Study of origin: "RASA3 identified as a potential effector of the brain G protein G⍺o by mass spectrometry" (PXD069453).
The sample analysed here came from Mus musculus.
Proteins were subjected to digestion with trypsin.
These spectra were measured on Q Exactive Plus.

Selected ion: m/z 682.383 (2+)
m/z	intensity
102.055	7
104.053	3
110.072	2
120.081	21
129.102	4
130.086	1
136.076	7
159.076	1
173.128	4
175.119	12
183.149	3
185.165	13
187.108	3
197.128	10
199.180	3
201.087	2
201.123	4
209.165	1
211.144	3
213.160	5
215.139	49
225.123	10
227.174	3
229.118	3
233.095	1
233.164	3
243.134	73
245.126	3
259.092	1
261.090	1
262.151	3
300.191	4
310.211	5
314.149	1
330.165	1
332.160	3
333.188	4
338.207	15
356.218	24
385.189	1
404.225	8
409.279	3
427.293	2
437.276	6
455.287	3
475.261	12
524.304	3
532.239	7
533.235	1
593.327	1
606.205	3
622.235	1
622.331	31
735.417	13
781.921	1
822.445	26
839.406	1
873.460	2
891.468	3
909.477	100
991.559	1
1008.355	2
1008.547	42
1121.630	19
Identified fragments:
ion	m/z
a1	102.055
Imm-F	120.081
int. AS	159.076
int. SI-CO	173.128
y1	175.119
int. LV-CO	185.165
int. VS	187.108
int. LL-CO	199.180
int. SI	201.123
int. LV	213.160
a2	215.139
b2-H2O	225.123
int. LL	227.174
b2	243.134
y2-NH3	245.126
y2	262.151
int. LVS	300.191
y3	333.188
b3-H2O	338.207
b3	356.218
y4	404.225
a4	427.293
b4-H2O	437.276
b4	455.287
y5	475.261
b5-H2O	524.304
y6	622.331
y7	735.417
y8	822.445
y9-H2O	891.468
y9	909.477
y10	1008.547
y11	1121.630
Best hit: ELLVSSIFAAASR
Chance of being right: 0.99
Could also be: none found
Share of listed intensity explained: 86% | Cleavages seen: 11 of 12 | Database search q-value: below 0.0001 | Source protein: Rho GTPase-activating protein 21 (Arhgap21, Q6DFV3) | Position in protein: 1401-1413 | Species: Mus musculus